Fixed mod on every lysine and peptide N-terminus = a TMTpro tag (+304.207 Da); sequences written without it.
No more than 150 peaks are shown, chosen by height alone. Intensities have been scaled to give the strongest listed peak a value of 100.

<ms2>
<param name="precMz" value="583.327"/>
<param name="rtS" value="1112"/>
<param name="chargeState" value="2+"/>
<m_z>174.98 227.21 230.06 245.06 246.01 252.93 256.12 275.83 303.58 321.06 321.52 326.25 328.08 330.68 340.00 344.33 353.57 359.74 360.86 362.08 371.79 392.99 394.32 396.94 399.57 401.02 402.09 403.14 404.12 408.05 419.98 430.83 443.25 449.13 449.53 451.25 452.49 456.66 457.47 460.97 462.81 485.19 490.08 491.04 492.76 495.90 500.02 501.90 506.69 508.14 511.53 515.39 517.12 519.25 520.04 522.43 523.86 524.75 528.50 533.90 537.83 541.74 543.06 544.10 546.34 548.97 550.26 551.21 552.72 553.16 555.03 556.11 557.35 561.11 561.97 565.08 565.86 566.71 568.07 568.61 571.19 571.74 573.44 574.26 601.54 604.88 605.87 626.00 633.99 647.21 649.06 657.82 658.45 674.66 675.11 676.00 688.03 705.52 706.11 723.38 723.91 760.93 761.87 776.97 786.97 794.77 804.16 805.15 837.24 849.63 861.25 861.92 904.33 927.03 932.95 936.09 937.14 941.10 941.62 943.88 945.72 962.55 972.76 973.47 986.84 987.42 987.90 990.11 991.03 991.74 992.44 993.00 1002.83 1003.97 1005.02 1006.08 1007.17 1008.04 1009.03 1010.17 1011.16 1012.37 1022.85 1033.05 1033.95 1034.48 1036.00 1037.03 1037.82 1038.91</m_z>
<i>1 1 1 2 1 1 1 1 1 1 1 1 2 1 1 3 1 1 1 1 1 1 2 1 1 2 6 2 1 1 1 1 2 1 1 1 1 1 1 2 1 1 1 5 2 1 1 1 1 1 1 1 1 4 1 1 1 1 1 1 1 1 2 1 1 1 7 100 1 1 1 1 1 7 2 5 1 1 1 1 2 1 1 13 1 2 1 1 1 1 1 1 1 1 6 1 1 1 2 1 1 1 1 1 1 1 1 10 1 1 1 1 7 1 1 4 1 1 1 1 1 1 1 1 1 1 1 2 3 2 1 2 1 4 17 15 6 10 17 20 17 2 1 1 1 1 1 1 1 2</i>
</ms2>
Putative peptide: GENTVVSR - 0.99
PTMs: only the fixed ones; Share of listed intensity explained: 14%; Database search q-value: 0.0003
Peak labels:
precursor-18^2 574.26
b5 805.15
y5 561.11
b6 904.33
y6 675.11
b2 491.04
b4 706.11
y5-18 543.06
y5 M+1 561.97
y6 M+1 676.00
y5-18 M+1 544.10

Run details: Taxonomy: Bacillus phage SPO1. The sample: material: phage-infected cell lysate; extract: soluble protein after heat treatment (PISA); multiplexed conditions: buffer control, 3′3′-cGAMP 200 µM, 3′3′-cGG 200 µM; heat gradient 48–58 °C. Proteins were subjected to digestion with trypsin. MS2 spectra: CID, acquired on Orbitrap Eclipse. The fragment scans are low resolution (about ±0.5 m/z).